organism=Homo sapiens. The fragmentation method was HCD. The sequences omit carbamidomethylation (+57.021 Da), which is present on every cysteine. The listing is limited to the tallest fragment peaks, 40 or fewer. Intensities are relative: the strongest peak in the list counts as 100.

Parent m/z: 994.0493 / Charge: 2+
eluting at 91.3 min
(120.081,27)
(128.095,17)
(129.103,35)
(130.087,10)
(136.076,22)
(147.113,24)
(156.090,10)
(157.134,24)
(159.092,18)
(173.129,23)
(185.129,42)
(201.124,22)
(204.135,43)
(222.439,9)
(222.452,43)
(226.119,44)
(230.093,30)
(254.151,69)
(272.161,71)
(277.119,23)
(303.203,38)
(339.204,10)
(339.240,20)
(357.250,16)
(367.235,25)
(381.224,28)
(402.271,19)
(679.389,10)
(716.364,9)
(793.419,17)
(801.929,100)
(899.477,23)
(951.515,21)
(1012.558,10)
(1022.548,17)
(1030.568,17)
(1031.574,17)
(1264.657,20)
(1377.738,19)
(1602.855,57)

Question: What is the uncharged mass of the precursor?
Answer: 1986.084 Da = 2 × (m/z − 1.00728).

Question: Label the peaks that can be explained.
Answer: 147.11 y1 | 204.14 y2 | 303.20 y3 | 402.27 y4 | 951.52 y9 | 1022.55 y10 | 1264.66 y12 | 1377.74 y13 | 1602.86 y15 | 801.93 y15++ | 185.13 b2 | 272.16 b3 | 129.10 y1-H2O | 130.09 y1-NH3 | 793.42 y15-NH3++ | 254.15 b3-H2O | 367.24 b4-H2O | 157.13 a2 | 173.13 int. IS-CO | 201.12 int. IS | 226.12 int. PQ | 339.20 int. LPQ | 136.08 imm Y

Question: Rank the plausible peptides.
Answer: AISLPQLNQAAYDSLVVGK [99%]

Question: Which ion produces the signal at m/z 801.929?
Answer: You are looking at y15++ at m/z 801.929, which corresponds to the last 15 residues (PQLNQAAYDSLVVGK), charge 2+.

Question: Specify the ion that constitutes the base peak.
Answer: The signal at m/z 801.929 is annotated y15++: the last 15 residues (PQLNQAAYDSLVVGK), charge 2+.

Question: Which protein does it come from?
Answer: Cdc42 effector protein 1 (CDC42EP1, Q00587), residues 119 to 137.

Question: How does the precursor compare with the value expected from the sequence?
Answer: The deviation from the calculated m/z of 994.0466 is +2.7 ppm.